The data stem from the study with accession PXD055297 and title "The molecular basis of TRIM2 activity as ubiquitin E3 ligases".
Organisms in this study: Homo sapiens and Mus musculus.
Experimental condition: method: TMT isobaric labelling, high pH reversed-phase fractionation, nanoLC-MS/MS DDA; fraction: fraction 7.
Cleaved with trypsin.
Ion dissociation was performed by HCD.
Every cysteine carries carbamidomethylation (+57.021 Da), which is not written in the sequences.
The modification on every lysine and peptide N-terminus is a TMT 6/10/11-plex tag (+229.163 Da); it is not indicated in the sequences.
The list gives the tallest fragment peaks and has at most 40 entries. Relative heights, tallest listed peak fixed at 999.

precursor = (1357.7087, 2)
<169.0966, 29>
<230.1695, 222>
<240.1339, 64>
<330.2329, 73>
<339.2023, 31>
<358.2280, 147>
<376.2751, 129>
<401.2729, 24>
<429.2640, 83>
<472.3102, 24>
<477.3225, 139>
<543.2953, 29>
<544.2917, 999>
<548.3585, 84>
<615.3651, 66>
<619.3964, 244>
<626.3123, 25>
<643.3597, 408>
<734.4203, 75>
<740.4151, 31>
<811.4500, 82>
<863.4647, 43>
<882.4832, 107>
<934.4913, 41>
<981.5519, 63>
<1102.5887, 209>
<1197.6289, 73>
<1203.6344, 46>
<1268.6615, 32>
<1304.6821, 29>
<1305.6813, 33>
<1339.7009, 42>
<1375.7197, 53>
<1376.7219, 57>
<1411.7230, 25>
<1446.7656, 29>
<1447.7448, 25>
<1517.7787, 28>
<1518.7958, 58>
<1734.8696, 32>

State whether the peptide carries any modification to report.
No, nothing to report.

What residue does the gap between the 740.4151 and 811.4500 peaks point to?
Delta = 71.0349; match: alanine (A) (residue mass 71.0371).

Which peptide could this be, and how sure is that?
QADVPAAVTDAAATTPAAEDAATK (99%)

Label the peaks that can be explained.
376.2751 = y1, 477.3225 = y2, 548.3585 = y3, 619.3964 = y4, 734.4203 = y5, 863.4647 = y6, 934.4913 = y7, 1102.5887 = y9, 1203.6344 = y10, 1304.6821 = y11, 1375.7197 = y12, 1446.7656 = y13, 358.2280 = b1, 429.2640 = b2, 544.2917 = b3, 643.3597 = b4, 740.4151 = b5, 811.4500 = b6, 882.4832 = b7, 981.5519 = b8, 1197.6289 = b10, 1268.6615 = b11, 1339.7009 = b12, 330.2329 = a1, 401.2729 = a2, 615.3651 = a4, 169.0966 = internal-PA, 240.1339 = internal-PAA, 339.2023 = internal-VPAA, 230.1695 = whole tag, 1305.6813 = y11 isotope, 1376.7219 = y12 isotope

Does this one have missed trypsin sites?
No missed cleavages.

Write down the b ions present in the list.
b1, b2, b3, b4, b5, b6, b7, b8, b10, b11 and b12.

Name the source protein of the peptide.
Neuromodulin (Gap43, P06837, Mus musculus), residues 158 to 181.